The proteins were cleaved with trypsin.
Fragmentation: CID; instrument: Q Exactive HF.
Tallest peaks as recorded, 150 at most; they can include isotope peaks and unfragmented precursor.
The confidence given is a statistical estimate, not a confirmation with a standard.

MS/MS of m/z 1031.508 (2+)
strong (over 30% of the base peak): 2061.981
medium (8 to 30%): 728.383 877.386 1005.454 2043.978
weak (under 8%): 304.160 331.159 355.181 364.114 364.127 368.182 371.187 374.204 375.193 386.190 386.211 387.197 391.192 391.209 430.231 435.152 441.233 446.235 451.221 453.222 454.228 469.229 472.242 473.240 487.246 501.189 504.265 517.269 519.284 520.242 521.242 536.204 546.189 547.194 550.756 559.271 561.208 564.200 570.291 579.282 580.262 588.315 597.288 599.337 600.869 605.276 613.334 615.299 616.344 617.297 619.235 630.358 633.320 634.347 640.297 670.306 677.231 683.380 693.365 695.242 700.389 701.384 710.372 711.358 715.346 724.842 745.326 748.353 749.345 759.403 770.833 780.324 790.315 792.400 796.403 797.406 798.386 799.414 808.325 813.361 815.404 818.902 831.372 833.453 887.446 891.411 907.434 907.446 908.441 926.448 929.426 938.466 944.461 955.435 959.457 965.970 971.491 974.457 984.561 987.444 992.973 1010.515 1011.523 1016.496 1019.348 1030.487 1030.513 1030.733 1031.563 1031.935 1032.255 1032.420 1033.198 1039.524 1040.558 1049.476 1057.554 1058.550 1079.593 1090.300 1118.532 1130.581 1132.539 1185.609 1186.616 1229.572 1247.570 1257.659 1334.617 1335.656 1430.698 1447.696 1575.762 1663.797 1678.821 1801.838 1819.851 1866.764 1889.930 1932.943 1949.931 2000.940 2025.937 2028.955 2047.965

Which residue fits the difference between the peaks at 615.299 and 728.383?
Spacing 113.084 -> leucine or isoleucine (L/I), residue mass 113.084.

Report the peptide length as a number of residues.
The peptide has 17 residues.

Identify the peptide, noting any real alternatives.
ELE(+14.02)TQISELQEDLESER
Match confidence: fairly confident

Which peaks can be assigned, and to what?
304.160 y2, 368.182 b3-H2O, 386.190 b3, 391.192 y3, 430.231 int TQIS, 469.229 b4-H2O, 487.246 b4, 520.242 y4, 550.756 y9-H2O^2+, 597.288 b5-H2O, 615.299 b5, 633.320 y5, 700.389 a6, 710.372 b6-H2O, 711.358 b6-NH3, 715.346 y12-H2O^2+, 728.383 b6, 748.353 y6, 798.386 b7-NH3, 815.404 b7, 877.386 y7, 926.448 b8-H2O, 944.461 b8, 987.444 y8-H2O, 1005.454 y8, 1039.524 b9-H2O, 1057.554 b9, 1118.532 y9, 1185.609 b10, 1186.616 b10 isotope, 1229.572 y10-H2O, 1247.570 y10, 1334.617 y11, 1447.696 y12, 1575.762 y13, 1801.838 y15-H2O, 1819.851 y15, 1932.943 y16, 2061.981 precursor

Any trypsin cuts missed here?
No missed sites.

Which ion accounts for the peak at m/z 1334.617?
At m/z 1334.617: y11, corresponding to the last 11 residues (SELQEDLESER), charge 1+.